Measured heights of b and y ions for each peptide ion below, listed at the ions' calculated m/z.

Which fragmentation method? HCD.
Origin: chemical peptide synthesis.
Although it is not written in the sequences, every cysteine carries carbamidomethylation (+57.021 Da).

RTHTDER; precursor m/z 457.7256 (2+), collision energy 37
{175.12, 0.39} <y1>
{258.16, 0.02} <b2>
{304.16, 1.00} <y2>
{306.15, 0.06} <b5^2>
{329.15, 0.04} <y5^2>
{395.21, 0.05} <b3>
{419.19, 0.01} <y3>
{496.26, 0.03} <b4>
{520.24, 0.06} <y4>
{611.29, 0.45} <b5>
{657.30, 0.06} <y5>
{740.33, 0.05} <b6>
{758.34, 0.09} <y6>

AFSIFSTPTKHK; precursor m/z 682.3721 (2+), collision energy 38
{147.11, 0.23} <y1>
{219.11, 1.00} <b2>
{284.17, 0.56} <y2>
{306.14, 0.83} <b3>
{412.27, 0.16} <y3>
{419.23, 0.05} <b4>
{473.26, 0.08} <y8^2>
{513.31, 0.06} <y4>
{610.37, 0.80} <y5>
{711.41, 0.16} <y6>
{798.45, 0.36} <y7>
{945.52, 0.57} <y8>
{1058.60, 0.08} <y9>
{1145.63, 0.18} <y10>

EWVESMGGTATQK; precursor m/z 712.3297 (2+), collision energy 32
{147.11, 0.16} <y1>
{275.17, 0.14} <y2>
{316.13, 0.86} <b2>
{376.22, 0.37} <y3>
{415.20, 0.15} <b3>
{447.26, 0.20} <y4>
{544.24, 0.04} <b4>
{548.30, 0.11} <y5>
{605.33, 0.23} <y6>
{631.27, 0.04} <b5>
{647.81, 0.01} <y12^2>
{662.35, 1.00} <y7>
{762.31, 0.01} <b6>
{793.39, 0.47} <y8>
{880.42, 0.95} <y9>
{1009.46, 0.93} <y10>
{1108.53, 0.64} <y11>

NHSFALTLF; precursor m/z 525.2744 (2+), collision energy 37
{166.09, 1.00} <y1>
{252.11, 0.62} <b2>
{279.17, 0.22} <y2>
{339.14, 0.21} <b3>
{486.21, 0.19} <b4>
{557.25, 0.72} <b5>
{670.33, 0.24} <b6>
{771.38, 0.13} <b7>

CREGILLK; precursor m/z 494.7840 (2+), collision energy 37
{147.11, 0.56} <y1>
{252.11, 0.02} <b4^2>
{260.20, 0.23} <y2>
{308.65, 0.02} <b5^2>
{317.14, 0.05} <b2>
{365.19, 0.01} <b6^2>
{373.28, 0.03} <y3>
{446.18, 0.03} <b3>
{503.20, 0.21} <b4>
{543.39, 0.01} <y5>
{616.29, 0.99} <b5>
{672.43, 0.01} <y6>
{729.37, 1.00} <b6>
{842.46, 0.20} <b7>

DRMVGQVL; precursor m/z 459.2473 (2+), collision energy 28
{132.10, 0.25} <y1>
{231.17, 0.16} <y2>
{272.14, 0.01} <b2>
{280.14, 0.02} <b5^2>
{344.17, 0.05} <b6^2>
{393.70, 0.01} <b7^2>
{403.18, 0.02} <b3>
{416.25, 0.01} <y4>
{502.24, 0.15} <b4>
{559.27, 0.12} <b5>
{687.32, 1.00} <b6>
{786.39, 0.30} <b7>

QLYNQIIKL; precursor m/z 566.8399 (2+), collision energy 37
{132.10, 0.06} <y1>
{242.15, 0.20} <b2>
{260.20, 1.00} <y2>
{373.28, 0.20} <y3>
{405.21, 0.07} <b3>
{486.36, 0.09} <y4>
{519.26, 0.38} <b4>
{614.42, 0.05} <y5>
{647.31, 0.04} <b5>
{728.47, 0.11} <y6>
{760.40, 0.01} <b6>
{891.53, 0.11} <y7>
{1004.61, 0.02} <y8>

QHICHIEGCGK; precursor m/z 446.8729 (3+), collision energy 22
{147.11, 0.07} <y1>
{266.12, 0.08} <b2>
{332.16, 0.29} <y6^2>
{338.65, 0.07} <b5^2>
{379.21, 0.04} <b3>
{395.19, 0.06} <b6^2>
{400.69, 0.14} <y7^2>
{480.70, 0.67} <y8^2>
{537.25, 1.00} <y9^2>
{550.23, 0.75} <y5>
{596.75, 0.06} <b10^2>
{605.78, 0.22} <y10^2>
{663.31, 0.38} <y6>
{676.30, 0.13} <b5>
{800.37, 0.04} <y7>

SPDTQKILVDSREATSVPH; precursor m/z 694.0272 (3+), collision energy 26
{156.08, 0.35} <y1>
{185.09, 0.04} <b2>
{253.13, 1.00} <y2>
{300.12, 0.06} <b3>
{352.20, 0.02} <y3>
{401.17, 0.03} <b4>
{492.25, 0.69} <y9^2>
{529.23, 0.06} <b5>
{549.76, 0.02} <y10^2>
{599.30, 0.03} <y11^2>
{611.31, 0.01} <y6>
{655.84, 0.07} <y12^2>
{657.32, 0.06} <b6>
{670.86, 0.02} <b12^2>
{712.38, 0.12} <y13^2>
{735.38, 0.01} <b13^2>
{770.40, 0.06} <b7>
{770.90, 0.02} <b14^2>
{776.43, 0.08} <y14^2>
{821.43, 0.05} <b15^2>
{840.46, 0.04} <y15^2>
{864.94, 0.25} <b16^2>
{883.49, 0.04} <b8>
{890.98, 0.05} <y16^2>
{896.46, 0.02} <y8>
{914.48, 0.57} <b17^2>
{948.49, 0.04} <y17^2>
{963.00, 0.05} <b18^2>
{982.56, 0.02} <b9>
{1097.58, 0.16} <b10>

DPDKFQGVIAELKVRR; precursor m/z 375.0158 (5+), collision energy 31
{175.12, 0.93} <y1>
{213.09, 0.04} <b2>
{224.49, 0.06} <y5^3>
{279.70, 0.18} <y4^2>
{336.24, 0.42} <y5^2>
{400.76, 0.32} <y6^2>
{430.29, 0.04} <y3>
{436.28, 1.00} <y7^2>
{492.82, 0.59} <y8^2>
{542.35, 0.04} <y9^2>
{570.86, 0.09} <y10^2>
{708.43, 0.03} <y12^2>
{788.36, 0.05} <b7>

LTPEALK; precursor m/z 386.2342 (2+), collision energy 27
{147.11, 0.05} <y1>
{215.14, 0.27} <b2>
{260.20, 0.04} <y2>
{279.17, 0.46} <y5^2>
{329.69, 0.02} <y6^2>
{331.23, 0.14} <y3>
{460.28, 0.07} <y4>
{512.27, 0.01} <b5>
{557.33, 1.00} <y5>
{658.38, 0.09} <y6>